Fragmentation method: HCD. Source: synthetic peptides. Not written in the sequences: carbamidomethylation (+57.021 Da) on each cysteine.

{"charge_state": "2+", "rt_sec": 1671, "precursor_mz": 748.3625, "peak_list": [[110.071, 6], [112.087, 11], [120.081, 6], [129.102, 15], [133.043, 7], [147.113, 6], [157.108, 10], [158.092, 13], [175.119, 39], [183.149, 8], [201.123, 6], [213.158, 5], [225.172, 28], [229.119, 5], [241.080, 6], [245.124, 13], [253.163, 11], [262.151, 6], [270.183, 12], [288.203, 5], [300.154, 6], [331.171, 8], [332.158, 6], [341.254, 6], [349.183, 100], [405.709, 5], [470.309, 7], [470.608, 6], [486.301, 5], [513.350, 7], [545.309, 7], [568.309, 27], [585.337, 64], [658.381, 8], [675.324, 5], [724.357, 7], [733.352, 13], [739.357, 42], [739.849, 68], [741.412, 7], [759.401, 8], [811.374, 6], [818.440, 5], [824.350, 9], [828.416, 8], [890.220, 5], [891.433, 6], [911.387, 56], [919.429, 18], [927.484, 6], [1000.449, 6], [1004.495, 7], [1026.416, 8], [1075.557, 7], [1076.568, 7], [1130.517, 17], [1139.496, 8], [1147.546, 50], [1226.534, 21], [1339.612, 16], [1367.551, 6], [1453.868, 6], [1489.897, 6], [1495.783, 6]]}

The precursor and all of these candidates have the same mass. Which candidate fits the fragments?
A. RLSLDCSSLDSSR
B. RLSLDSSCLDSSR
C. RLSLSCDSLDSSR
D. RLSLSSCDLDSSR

Result: B, RLSLDSSCLDSSR. Number of matched b and y ions: 12 for A, 14 for B, 10 for C and 10 for D.

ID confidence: 0.99
Fragment ions: Imm-R-17 (112.087); Imm-C(cam) (133.043); y1-18 (157.108); y1-17 (158.092); y1 (175.119); internal LS (201.123); internal LD (229.119); y2-17 (245.124); b2-17 (253.163); y2 (262.151); y3-18 (331.171); y3-17 (332.158); y3 (349.183); b4 (470.309); b5-17 (568.309); b5 (585.337); parent-18^2 (739.357); parent-17^2 (739.849); b7 (759.401); y7 (824.350); a8 (891.433); y8 (911.387); b8 (919.429); y9 (1026.416); b10-17 (1130.517); y10 (1139.496); b10 (1147.546); y11 (1226.534); y12 (1339.612)